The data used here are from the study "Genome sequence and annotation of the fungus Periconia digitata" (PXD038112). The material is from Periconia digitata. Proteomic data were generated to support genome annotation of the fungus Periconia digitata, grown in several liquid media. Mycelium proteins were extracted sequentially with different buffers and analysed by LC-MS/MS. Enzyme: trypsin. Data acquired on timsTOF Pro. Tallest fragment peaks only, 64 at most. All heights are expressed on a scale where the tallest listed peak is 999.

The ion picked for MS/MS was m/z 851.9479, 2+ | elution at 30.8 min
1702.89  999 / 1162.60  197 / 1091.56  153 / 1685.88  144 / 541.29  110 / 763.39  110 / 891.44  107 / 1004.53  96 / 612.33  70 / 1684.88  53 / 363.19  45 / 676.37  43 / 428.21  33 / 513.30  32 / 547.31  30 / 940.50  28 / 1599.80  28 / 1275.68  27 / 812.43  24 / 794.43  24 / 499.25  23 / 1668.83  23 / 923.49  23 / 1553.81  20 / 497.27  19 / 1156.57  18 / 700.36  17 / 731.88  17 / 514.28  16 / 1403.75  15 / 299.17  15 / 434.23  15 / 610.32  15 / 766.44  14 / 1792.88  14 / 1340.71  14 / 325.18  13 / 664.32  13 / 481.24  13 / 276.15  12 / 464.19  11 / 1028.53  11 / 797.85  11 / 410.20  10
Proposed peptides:
1. LEGQIASLQSELASTR (99%)
Theoretical neutral mass: 1701.8897 Da; Error: -5.0 ppm; Bond coverage: 11 of 15; Organism: Periconia digitata; Order not shown by the fragments: L1-G3, S14-R16
Labelled peaks:
1702.89  999 parent / 1162.60  197 y11 / 1091.56  153 y10 / 1685.88  144 ? / 541.29  110 b5 / 763.39  110 y7 / 891.44  107 y8 / 1004.53  96 y9 / 612.33  70 b6 / 1684.88  53 ? / 363.19  45 y3 / 676.37  43 y6 / 428.21  33 b4 / 513.30  32 a5 / 547.31  30 y5 / 940.50  28 b9 / 1599.80  28 ? / 1275.68  27 y12 / 812.43  24 b8 / 794.43  24 b8-H2O / 499.25  23 ? / 1668.83  23 ? / 923.49  23 b9-NH3 / 1553.81  20 ? / 497.27  19 ? / 1156.57  18 b11 / 700.36  17 ? / 731.88  17 ? / 514.28  16 ? / 1403.75  15 y13 / 299.17  15 internal GQI / 434.23  15 y4 / 610.32  15 ? / 766.44  14 ? / 1792.88  14 ? / 1340.71  14 b13 / 325.18  13 ? / 664.32  13 ? / 481.24  13 ? / 276.15  12 ? / 464.19  11 ? / 1028.53  11 ? / 797.85  11 ? / 410.20  10 b4-H2O